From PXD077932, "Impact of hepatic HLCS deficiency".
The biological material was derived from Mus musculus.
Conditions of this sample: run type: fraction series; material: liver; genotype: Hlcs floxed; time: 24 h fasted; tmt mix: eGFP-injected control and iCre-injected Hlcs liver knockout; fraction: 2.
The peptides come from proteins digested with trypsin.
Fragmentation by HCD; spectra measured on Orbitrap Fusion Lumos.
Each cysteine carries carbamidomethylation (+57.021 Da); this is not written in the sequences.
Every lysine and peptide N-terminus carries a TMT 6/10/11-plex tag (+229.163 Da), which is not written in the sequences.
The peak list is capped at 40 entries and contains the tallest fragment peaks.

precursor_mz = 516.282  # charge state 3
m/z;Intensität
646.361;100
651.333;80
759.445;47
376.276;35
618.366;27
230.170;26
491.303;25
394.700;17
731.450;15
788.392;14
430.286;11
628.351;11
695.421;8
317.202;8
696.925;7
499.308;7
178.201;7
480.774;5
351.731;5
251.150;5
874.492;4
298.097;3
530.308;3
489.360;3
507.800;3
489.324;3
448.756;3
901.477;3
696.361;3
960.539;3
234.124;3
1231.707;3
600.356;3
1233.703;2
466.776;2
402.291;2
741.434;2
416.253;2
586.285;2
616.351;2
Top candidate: SLSELHCDK (prob. 0.99)
Modified residues: only the fixed ones; Calculated mass: 1545.8227 Da; Bond coverage: 7 of 8; Measured neutral mass: 1545.824 Da; Stretches of unproven order: S3-E4
Fragment assignments: 376.276 [y1], 491.303 [y2], 651.333 [y3], 788.392 [y4], 394.700 [y4++], 901.477 [y5], 317.202 [b1], 430.286 [b2], 646.361 [b4], 759.445 [b5], 448.756 [b6++], 586.285 [b8++], 499.308 [b3-H2O], 628.351 [b4-H2O], 741.434 [b5-H2O], 402.291 [a2], 489.324 [a3], 618.366 [a4], 731.450 [a5], 251.150 [internal LH], 298.097 [internal HC], 230.170 [intact tag]